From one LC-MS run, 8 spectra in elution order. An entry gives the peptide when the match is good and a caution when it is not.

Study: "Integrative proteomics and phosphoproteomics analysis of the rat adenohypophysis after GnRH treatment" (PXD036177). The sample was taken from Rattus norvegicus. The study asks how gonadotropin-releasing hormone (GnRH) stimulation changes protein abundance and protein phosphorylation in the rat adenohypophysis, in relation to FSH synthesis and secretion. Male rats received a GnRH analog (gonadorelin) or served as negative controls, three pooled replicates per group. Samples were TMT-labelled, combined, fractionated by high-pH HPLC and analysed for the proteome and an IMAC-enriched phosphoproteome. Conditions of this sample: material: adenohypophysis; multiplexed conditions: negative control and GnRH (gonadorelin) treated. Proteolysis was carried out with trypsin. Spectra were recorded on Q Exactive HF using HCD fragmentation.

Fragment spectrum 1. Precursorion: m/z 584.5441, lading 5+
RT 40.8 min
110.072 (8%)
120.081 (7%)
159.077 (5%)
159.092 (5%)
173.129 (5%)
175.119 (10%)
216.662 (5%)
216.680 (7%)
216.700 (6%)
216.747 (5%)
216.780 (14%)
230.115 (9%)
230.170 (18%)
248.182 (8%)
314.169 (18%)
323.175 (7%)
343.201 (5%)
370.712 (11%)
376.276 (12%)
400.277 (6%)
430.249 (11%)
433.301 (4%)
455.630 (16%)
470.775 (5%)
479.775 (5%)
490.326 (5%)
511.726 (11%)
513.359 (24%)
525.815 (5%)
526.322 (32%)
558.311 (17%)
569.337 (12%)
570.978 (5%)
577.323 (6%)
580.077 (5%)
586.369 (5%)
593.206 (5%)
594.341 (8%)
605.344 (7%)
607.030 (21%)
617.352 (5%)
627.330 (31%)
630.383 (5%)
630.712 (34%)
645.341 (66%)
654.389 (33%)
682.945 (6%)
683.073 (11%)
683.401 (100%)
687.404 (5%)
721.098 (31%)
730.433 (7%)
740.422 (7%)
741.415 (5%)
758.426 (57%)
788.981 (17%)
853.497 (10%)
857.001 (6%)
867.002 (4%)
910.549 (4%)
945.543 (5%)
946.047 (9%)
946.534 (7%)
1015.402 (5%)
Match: not identified

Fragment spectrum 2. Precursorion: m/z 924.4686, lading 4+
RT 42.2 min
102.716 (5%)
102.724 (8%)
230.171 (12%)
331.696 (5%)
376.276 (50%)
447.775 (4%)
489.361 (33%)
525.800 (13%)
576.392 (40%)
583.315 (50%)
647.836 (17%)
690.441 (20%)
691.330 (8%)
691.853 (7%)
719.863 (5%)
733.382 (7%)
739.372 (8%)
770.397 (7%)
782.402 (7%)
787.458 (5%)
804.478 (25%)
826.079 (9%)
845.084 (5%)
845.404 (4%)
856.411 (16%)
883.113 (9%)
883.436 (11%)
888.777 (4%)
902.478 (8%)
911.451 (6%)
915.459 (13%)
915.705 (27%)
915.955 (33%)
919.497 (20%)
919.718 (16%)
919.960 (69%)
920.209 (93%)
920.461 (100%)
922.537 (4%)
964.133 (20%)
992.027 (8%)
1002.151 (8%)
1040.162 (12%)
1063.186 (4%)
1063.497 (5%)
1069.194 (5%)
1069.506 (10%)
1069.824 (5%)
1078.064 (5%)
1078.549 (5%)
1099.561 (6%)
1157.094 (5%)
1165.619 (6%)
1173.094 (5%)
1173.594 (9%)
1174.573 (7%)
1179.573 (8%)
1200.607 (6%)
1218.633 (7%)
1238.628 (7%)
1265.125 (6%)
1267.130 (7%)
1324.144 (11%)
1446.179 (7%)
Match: [+229.1629]-RFEFIQDESGTGDK[+229.1629]EFMGNQDNNSLK[+229.1629] isolated at M+1 - 99%
Interpreted peaks:
102.716 (5%) none
102.724 (8%) none
230.171 (12%) cleaved tag
331.696 (5%) b3^2
376.276 (50%) y1
447.775 (4%) none
489.361 (33%) y2
525.800 (13%) b6^2
576.392 (40%) y3
583.315 (50%) b7^2
647.836 (17%) b8^2
690.441 (20%) y4
691.330 (8%) none
691.853 (7%) none
719.863 (5%) b10^2
733.382 (7%) b15^3
739.372 (8%) none
770.397 (7%) b11^2
782.402 (7%) b16^3
787.458 (5%) y5-17
804.478 (25%) y5
826.079 (9%) b17^3
845.084 (5%) b18^3
845.404 (4%) none
856.411 (16%) b13^2
883.113 (9%) b19^3
883.436 (11%) none
888.777 (4%) none
902.478 (8%) y6-17
911.451 (6%) none
915.459 (13%) none
915.705 (27%) none
915.955 (33%) none
919.497 (20%) y6
919.718 (16%) parent-18^4
919.960 (69%) parent-17^4
920.209 (93%) parent-17^4 M+1
920.461 (100%) parent-17^4 M+2
922.537 (4%) b5
964.133 (20%) b21^3
992.027 (8%) y13^2
1002.151 (8%) b22^3
1040.162 (12%) b23^3
1063.186 (4%) none
1063.497 (5%) none
1069.194 (5%) none
1069.506 (10%) none
1069.824 (5%) none
1078.064 (5%) y15^2
1078.549 (5%) none
1099.561 (6%) b15^2
1157.094 (5%) y17^2
1165.619 (6%) b7
1173.094 (5%) b16^2
1173.594 (9%) b16^2 M+1
1174.573 (7%) none
1179.573 (8%) none
1200.607 (6%) y18^2
1218.633 (7%) y9
1238.628 (7%) b17^2
1265.125 (6%) y19^2
1267.130 (7%) b18^2
1324.144 (11%) b19^2
1446.179 (7%) none

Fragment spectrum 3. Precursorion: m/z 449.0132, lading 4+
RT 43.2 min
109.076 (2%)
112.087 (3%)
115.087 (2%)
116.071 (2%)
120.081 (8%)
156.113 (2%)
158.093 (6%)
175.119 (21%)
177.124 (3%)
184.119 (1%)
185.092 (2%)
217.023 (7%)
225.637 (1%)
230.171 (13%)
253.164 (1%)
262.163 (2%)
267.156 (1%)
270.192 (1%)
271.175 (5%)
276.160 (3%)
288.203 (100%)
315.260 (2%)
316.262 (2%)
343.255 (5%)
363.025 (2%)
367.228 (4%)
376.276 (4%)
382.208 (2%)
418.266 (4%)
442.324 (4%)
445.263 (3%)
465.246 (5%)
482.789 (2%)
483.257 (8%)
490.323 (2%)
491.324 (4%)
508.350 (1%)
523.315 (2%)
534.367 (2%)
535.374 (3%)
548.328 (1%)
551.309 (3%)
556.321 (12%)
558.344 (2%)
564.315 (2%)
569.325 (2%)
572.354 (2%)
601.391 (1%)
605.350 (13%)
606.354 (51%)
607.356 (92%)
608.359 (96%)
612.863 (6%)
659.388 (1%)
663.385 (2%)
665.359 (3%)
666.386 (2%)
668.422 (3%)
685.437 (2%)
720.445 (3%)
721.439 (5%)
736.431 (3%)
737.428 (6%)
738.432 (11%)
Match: no confident match

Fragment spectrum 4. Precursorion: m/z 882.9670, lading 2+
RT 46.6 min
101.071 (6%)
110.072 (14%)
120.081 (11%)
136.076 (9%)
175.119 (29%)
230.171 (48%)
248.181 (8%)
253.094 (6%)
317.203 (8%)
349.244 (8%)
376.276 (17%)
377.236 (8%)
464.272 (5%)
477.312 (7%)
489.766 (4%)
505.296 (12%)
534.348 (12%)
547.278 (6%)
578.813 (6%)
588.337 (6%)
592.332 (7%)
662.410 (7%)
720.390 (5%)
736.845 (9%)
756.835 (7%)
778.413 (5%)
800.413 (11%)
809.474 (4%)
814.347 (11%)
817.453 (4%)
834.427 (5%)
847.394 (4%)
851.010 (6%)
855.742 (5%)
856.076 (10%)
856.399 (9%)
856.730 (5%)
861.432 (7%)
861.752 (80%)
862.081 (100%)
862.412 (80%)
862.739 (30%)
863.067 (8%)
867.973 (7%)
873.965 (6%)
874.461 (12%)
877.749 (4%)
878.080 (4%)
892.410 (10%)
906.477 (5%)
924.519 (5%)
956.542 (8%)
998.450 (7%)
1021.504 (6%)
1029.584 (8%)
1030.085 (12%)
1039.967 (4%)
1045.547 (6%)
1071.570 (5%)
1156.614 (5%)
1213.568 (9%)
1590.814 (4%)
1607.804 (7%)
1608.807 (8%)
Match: [+229.1629]-SFQQGGWGTLLADR - 75%; alternatively other - 25%
Interpreted peaks:
101.071 (6%) Imm-Q
110.072 (14%) none
120.081 (11%) Imm-F
136.076 (9%) none
175.119 (29%) y1
230.171 (48%) cleaved tag
248.181 (8%) none
253.094 (6%) none
317.203 (8%) b1
349.244 (8%) none
376.276 (17%) none
377.236 (8%) none
464.272 (5%) b2
477.312 (7%) none
489.766 (4%) none
505.296 (12%) none
534.348 (12%) none
547.278 (6%) none
578.813 (6%) none
588.337 (6%) none
592.332 (7%) b3
662.410 (7%) none
720.390 (5%) b4
736.845 (9%) none
756.835 (7%) none
778.413 (5%) none
800.413 (11%) none
809.474 (4%) none
814.347 (11%) none
817.453 (4%) none
834.427 (5%) b6
847.394 (4%) none
851.010 (6%) none
855.742 (5%) none
856.076 (10%) none
856.399 (9%) none
856.730 (5%) none
861.432 (7%) none
861.752 (80%) none
862.081 (100%) none
862.412 (80%) none
862.739 (30%) none
863.067 (8%) none
867.973 (7%) none
873.965 (6%) parent-18^2
874.461 (12%) parent-17^2
877.749 (4%) none
878.080 (4%) none
892.410 (10%) none
906.477 (5%) none
924.519 (5%) none
956.542 (8%) none
998.450 (7%) none
1021.504 (6%) none
1029.584 (8%) none
1030.085 (12%) none
1039.967 (4%) none
1045.547 (6%) y10
1071.570 (5%) none
1156.614 (5%) none
1213.568 (9%) none
1590.814 (4%) b13
1607.804 (7%) none
1608.807 (8%) none

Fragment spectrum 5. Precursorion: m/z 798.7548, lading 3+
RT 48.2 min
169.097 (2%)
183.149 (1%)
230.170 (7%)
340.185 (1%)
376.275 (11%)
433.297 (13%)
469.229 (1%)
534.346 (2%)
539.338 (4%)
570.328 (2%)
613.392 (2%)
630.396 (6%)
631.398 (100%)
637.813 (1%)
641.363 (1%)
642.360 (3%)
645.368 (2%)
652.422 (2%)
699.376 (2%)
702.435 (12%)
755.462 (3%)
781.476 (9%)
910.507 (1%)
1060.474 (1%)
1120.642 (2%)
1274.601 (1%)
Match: [+229.1629]-YYGGESSSITPLEELYK[+229.1629] - 90%
Interpreted peaks:
169.097 (2%) none
183.149 (1%) none
230.170 (7%) cleaved tag
340.185 (1%) none
376.275 (11%) y1
433.297 (13%) none
469.229 (1%) none
534.346 (2%) none
539.338 (4%) y2
570.328 (2%) none
613.392 (2%) none
630.396 (6%) none
631.398 (100%) none
637.813 (1%) none
641.363 (1%) none
642.360 (3%) none
645.368 (2%) none
652.422 (2%) y3
699.376 (2%) none
702.435 (12%) none
755.462 (3%) none
781.476 (9%) none
910.507 (1%) y5
1060.474 (1%) b8
1120.642 (2%) y7
1274.601 (1%) b10

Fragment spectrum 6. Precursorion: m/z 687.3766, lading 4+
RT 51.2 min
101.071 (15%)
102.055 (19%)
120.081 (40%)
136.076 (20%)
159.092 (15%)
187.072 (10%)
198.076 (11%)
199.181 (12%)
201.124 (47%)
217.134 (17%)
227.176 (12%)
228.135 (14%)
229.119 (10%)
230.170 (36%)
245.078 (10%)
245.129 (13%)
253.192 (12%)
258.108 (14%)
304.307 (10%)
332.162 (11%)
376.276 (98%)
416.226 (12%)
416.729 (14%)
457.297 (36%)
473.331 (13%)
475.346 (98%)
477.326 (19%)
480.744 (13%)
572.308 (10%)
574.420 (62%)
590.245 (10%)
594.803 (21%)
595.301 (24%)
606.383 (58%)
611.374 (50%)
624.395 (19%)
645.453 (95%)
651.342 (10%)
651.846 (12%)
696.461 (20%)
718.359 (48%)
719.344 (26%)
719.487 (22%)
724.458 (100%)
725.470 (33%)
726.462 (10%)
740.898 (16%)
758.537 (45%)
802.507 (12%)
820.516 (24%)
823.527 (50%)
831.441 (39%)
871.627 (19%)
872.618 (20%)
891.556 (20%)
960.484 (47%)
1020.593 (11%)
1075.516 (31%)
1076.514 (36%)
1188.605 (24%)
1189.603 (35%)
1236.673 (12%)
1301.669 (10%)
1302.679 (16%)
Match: [+229.1629]-NLPGLVQEGEPFSEEAT[-18.0106]LFTK[+229.1629] - 80%; alternatively other - 20%
Interpreted peaks:
101.071 (15%) Imm-Q
102.055 (19%) Imm-E
120.081 (40%) Imm-F
136.076 (20%) none
159.092 (15%) none
187.072 (10%) none
198.076 (11%) none
199.181 (12%) none
201.124 (47%) none
217.134 (17%) none
227.176 (12%) none
228.135 (14%) none
229.119 (10%) none
230.170 (36%) cleaved tag
245.078 (10%) none
245.129 (13%) none
253.192 (12%) none
258.108 (14%) none
304.307 (10%) none
332.162 (11%) PFS internal
376.276 (98%) y1
416.226 (12%) none
416.729 (14%) none
457.297 (36%) b2
473.331 (13%) none
475.346 (98%) none
477.326 (19%) y2
480.744 (13%) none
572.308 (10%) none
574.420 (62%) none
590.245 (10%) PFSEE internal
594.803 (21%) none
595.301 (24%) none
606.383 (58%) y3-18
611.374 (50%) b4
624.395 (19%) y3
645.453 (95%) none
651.342 (10%) none
651.846 (12%) none
696.461 (20%) a5
718.359 (48%) none
719.344 (26%) none
719.487 (22%) none
724.458 (100%) b5
725.470 (33%) none
726.462 (10%) none
740.898 (16%) y11^2
758.537 (45%) none
802.507 (12%) y5-18
820.516 (24%) y5
823.527 (50%) b6
831.441 (39%) none
871.627 (19%) none
872.618 (20%) none
891.556 (20%) y6
960.484 (47%) none
1020.593 (11%) y7
1075.516 (31%) none
1076.514 (36%) none
1188.605 (24%) none
1189.603 (35%) none
1236.673 (12%) y9
1301.669 (10%) none
1302.679 (16%) none

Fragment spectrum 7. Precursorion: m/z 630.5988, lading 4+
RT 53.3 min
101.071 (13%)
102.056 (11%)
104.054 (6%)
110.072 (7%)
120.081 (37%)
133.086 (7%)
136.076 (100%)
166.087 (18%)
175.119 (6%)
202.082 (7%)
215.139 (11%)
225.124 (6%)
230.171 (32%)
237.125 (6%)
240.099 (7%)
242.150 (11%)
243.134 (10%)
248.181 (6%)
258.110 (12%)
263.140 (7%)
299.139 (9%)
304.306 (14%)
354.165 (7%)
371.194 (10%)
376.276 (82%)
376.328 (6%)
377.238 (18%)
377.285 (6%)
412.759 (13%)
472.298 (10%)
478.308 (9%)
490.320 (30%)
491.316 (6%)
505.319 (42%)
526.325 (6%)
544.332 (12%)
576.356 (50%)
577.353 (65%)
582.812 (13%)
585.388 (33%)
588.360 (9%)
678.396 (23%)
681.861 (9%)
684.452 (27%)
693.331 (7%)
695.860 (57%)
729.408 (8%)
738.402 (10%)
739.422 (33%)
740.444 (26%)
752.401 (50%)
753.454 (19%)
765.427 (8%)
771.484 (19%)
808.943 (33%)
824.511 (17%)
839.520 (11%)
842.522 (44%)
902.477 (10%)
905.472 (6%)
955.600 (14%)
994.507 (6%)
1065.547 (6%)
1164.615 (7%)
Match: [+229.1629]-ELLVSALQELEAN[+0.9840]NSTSNK[+229.1629] - 55%; alternatively [+229.1629]-ELLVSALQELEANN[+0.9840]STSNK[+229.1629] - 40%
These differ only in where the modification sits.
Interpreted peaks, assuming the first:
101.071 (13%) Imm-Q
102.056 (11%) Imm-E
104.054 (6%) none
110.072 (7%) none
120.081 (37%) none
133.086 (7%) none
136.076 (100%) none
166.087 (18%) none
175.119 (6%) none
202.082 (7%) none
215.139 (11%) none
225.124 (6%) none
230.171 (32%) cleaved tag
237.125 (6%) none
240.099 (7%) none
242.150 (11%) none
243.134 (10%) none
248.181 (6%) none
258.110 (12%) none
263.140 (7%) none
299.139 (9%) none
304.306 (14%) none
354.165 (7%) none
371.194 (10%) LQE internal
376.276 (82%) y1
376.328 (6%) none
377.238 (18%) none
377.285 (6%) none
412.759 (13%) none
472.298 (10%) b2
478.308 (9%) none
490.320 (30%) y2
491.316 (6%) none
505.319 (42%) none
526.325 (6%) none
544.332 (12%) none
576.356 (50%) none
577.353 (65%) y3
582.812 (13%) none
585.388 (33%) b3
588.360 (9%) none
678.396 (23%) y4
681.861 (9%) none
684.452 (27%) b4
693.331 (7%) none
695.860 (57%) none
729.408 (8%) none
738.402 (10%) none
739.422 (33%) none
740.444 (26%) none
752.401 (50%) none
753.454 (19%) none
765.427 (8%) y5
771.484 (19%) b5
808.943 (33%) none
824.511 (17%) b6-18
839.520 (11%) none
842.522 (44%) b6
902.477 (10%) none
905.472 (6%) none
955.600 (14%) b7
994.507 (6%) y7
1065.547 (6%) y8
1164.615 (7%) none

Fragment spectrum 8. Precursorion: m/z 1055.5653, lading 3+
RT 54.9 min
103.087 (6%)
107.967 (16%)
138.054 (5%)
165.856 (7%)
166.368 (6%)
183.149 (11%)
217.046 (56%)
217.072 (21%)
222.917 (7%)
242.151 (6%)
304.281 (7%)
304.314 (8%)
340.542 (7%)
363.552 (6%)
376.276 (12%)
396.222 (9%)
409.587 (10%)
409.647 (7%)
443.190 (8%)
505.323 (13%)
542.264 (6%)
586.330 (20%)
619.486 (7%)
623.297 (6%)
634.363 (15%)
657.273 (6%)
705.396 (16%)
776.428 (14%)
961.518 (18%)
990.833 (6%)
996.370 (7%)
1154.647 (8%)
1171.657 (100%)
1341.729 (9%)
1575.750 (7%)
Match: NGDGVVDIGELQQGLQSLGIPLGQAAEEK[+229.1629] - 90%
Interpreted peaks:
103.087 (6%) none
107.967 (16%) none
138.054 (5%) none
165.856 (7%) none
166.368 (6%) none
183.149 (11%) none
217.046 (56%) none
217.072 (21%) none
222.917 (7%) none
242.151 (6%) LQ internal
304.281 (7%) none
304.314 (8%) none
340.542 (7%) none
363.552 (6%) none
376.276 (12%) y1
396.222 (9%) none
409.587 (10%) none
409.647 (7%) none
443.190 (8%) b5
505.323 (13%) y2
542.264 (6%) b6
586.330 (20%) y9^2
619.486 (7%) none
623.297 (6%) none
634.363 (15%) y3
657.273 (6%) none
705.396 (16%) y4
776.428 (14%) y5
961.518 (18%) y7
990.833 (6%) none
996.370 (7%) none
1154.647 (8%) y9-17
1171.657 (100%) y9
1341.729 (9%) none
1575.750 (7%) none